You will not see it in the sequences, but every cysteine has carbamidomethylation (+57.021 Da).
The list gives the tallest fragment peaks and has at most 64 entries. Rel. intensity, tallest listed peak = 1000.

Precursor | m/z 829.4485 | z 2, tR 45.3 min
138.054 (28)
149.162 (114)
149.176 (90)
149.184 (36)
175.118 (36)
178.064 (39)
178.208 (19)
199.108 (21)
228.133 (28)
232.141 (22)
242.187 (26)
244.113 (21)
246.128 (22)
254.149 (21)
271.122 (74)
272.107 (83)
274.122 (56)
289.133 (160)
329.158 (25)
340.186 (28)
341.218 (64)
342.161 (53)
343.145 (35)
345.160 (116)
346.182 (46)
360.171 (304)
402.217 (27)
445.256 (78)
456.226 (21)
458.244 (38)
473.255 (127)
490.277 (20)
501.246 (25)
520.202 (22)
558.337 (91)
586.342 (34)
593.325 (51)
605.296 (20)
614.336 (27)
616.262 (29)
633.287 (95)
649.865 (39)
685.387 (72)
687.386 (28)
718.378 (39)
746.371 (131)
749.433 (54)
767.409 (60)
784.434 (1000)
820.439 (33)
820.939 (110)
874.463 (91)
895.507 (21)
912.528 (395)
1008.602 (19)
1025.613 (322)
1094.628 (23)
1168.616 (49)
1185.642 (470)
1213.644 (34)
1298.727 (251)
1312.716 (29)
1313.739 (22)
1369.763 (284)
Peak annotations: 175.118 y1 +R | 232.141 y2 +G | 346.182 y3 +N | 445.256 y4 +V | 558.337 y5 +L | 687.386 y6 +E | 784.434 y7 +P | 912.528 y8 +K | 1025.613 y9 +L | 1185.642 y10 +C | 593.325 y10^2 | 1298.727 y11 +L | 649.865 y11^2 | 1369.763 y12 +A | 685.387 y12^2 | 749.433 y13^2 +K | 289.133 b2 +CK | 360.171 b3 +A | 473.255 b4 +L | 633.287 b5 +C | 746.371 b6 +L | 874.463 b7 +K | 1213.644 b10 +PEL | 1312.716 b11 +V | 329.158 y3-NH3 | 767.409 y7-NH3 | 895.507 y8-NH3 | 1168.616 y10-NH3 | 271.122 b2-H2O | 272.107 b2-NH3 | 342.161 b3-H2O | 343.145 b3-NH3 | 456.226 b4-NH3 | 616.262 b5-NH3 | 718.378 a6 | 820.439 parent-H2O^2 | 820.939 parent-NH3^2 | 242.187 int. LK | 246.128 int. LC-CO | 274.122 int. LC | 340.186 int. PEL | 345.160 int. ALC | 402.217 int. CLK | 458.244 int. ALCL
Proposed peptide: CKALCLKPELVNGR - toss-up, 50%; CKALCLKPEIVNGR - toss-up, 50%
Neutral mass: 1656.882 Da

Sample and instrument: Sample: Macaca mulatta. Experimental condition: material: depleted plasma; health: cortical injury of primary motor cortex; time: 14 days after injury (before second infusion). Protease for the digest: trypsin. Acquisition: HCD on Orbitrap Fusion Lumos.